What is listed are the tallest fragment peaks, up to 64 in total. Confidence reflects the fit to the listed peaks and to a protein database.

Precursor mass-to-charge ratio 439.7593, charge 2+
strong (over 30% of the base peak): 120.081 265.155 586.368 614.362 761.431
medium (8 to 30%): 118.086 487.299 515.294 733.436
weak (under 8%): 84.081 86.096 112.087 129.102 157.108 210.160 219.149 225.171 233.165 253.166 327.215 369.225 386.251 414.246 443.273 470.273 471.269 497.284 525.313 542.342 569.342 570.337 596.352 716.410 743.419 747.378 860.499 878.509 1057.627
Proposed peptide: RLGSTVFV [0.99]
Modified residues: none; Molecular formula: C40H67N11O11; Monoisotopic mass: 877.5022 Da; Bond coverage: 5 of 7; Source protein: Heterogeneous nuclear ribonucleoprotein M (HNRNPM, P52272); Precursor neutral mass: 877.504 Da; Stretches of unproven order: R1-G3
Annotation:
614.362 b6
120.081 imm F
761.431 b7
586.368 a6
265.155 y2
515.294 b5
733.436 a7
118.086 y1
487.299 a5
497.284 b5-H2O
86.096 imm L/I
878.509 precursor
596.352 b6-H2O
743.419 b7-H2O
414.246 b4
112.087 imm R-NH3
253.166 b2-NH3
327.215 b3
386.251 a4

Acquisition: Sample: Homo sapiens. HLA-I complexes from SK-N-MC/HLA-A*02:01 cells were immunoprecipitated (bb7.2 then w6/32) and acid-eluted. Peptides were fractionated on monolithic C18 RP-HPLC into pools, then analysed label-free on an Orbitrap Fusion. Conditions of this sample: run type: fraction series; strain: SK-N-MC expressing HLA-A*02:01; material: cells; health: Ewing sarcoma; treatment: untreated; extract: HLA class I peptides (bb7.2 immunoprecipitation); fraction: 2. No digest: the peptides were measured without adding a protease. Mass spectrometer used: Orbitrap Fusion.